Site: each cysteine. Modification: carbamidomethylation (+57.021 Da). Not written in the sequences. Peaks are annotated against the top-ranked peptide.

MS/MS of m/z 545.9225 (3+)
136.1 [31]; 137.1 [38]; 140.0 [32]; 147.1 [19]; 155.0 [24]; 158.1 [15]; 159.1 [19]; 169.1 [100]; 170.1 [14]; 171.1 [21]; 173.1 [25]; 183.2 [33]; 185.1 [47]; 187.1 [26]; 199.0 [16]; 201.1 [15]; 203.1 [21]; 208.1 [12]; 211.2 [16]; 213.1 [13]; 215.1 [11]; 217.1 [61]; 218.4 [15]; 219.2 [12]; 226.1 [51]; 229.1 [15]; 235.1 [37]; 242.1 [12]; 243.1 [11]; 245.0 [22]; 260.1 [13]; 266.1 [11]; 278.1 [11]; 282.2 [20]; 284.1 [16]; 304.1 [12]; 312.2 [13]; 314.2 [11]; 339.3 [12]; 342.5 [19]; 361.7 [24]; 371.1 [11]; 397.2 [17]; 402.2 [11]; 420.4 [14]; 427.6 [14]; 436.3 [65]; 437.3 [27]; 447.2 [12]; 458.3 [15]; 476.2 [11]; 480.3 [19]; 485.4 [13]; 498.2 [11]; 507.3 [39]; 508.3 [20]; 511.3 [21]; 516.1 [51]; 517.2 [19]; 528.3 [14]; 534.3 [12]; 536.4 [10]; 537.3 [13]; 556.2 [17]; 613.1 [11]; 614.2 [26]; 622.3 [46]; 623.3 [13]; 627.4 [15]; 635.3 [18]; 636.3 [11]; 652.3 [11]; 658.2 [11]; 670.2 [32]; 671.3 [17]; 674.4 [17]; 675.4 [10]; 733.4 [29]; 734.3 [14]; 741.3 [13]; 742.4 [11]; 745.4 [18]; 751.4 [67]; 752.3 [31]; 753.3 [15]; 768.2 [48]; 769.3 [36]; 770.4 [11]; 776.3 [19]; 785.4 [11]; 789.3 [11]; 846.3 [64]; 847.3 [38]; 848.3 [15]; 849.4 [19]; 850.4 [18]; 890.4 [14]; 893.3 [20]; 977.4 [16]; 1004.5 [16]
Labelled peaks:
- y2 +AK[+8.0142], 226.1
- y3 +I, 339.3
- y4 +P, 436.3
- y5 +A, 507.3
- y6 +D, 622.3
- y7 +E, 751.4
- y10 +PGV, 1004.5
- b14 2+, 741.3
- y1-H2O, 137.1
- b2-H2O, 213.1
- b4-H2O, 447.2
- b5-H2O, 614.2
- b10-H3PO4 2+, 516.1
- a2, 203.1
- y4 M+1, 437.3
- y6 M+1, 623.3
- y7 M+1, 752.3
Candidate sequences:
1. ETPHS[+79.9663]PGVEDAPIAK[+8.0142] (prob. 70%)
2. ET[+79.9663]PHSPGVEDAPIAK[+8.0142] (prob. 25%)
These differ only in where the modification sits.
Species: Homo sapiens

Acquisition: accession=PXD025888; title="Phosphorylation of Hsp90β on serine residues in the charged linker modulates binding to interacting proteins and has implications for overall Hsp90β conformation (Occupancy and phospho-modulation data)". Taxonomy: Homo sapiens. Spectrometer: Orbitrap Fusion. Fragment masses are of low resolution, good to about 0.5 m/z.